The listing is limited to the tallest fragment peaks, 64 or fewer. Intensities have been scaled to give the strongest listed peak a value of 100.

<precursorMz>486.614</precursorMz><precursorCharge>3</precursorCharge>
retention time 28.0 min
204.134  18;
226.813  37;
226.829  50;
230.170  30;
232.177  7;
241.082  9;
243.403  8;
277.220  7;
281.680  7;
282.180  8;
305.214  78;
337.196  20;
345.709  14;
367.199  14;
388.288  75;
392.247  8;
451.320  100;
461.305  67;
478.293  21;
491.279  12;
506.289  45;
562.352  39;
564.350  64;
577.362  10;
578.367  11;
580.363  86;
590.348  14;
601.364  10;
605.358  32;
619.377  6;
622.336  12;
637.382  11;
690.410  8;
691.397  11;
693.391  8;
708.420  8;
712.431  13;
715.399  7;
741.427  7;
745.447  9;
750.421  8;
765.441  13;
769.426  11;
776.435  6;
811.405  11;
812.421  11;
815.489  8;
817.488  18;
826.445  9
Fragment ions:
m/z 451.32: y1 +K(tmtpro)
m/z 580.36: y2 +E
m/z 708.42: y3 +Q
m/z 765.44: y4 +G
m/z 564.35: b2 +MK(tmtpro)
m/z 693.39: b3 +E
m/z 750.42: b4 +G
m/z 562.35: y2-H2O
m/z 281.68: y2-H2O++
m/z 690.41: y3-H2O
m/z 691.40: y3-NH3
m/z 345.71: y3-H2O++
m/z 367.20: b4-NH3++
m/z 601.36: int(K(tmtpro)EG-H2O)
m/z 619.38: int(K(tmtpro)EG)
m/z 305.21: whole tag
Match: MK(tmtpro)EGQEK(tmtpro)
Certainty: 99%
Formula: C50[13C]14H110N12[15N]4O19S
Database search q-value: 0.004

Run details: Digestion: trypsin. Instrument for these spectra: Orbitrap Fusion Lumos.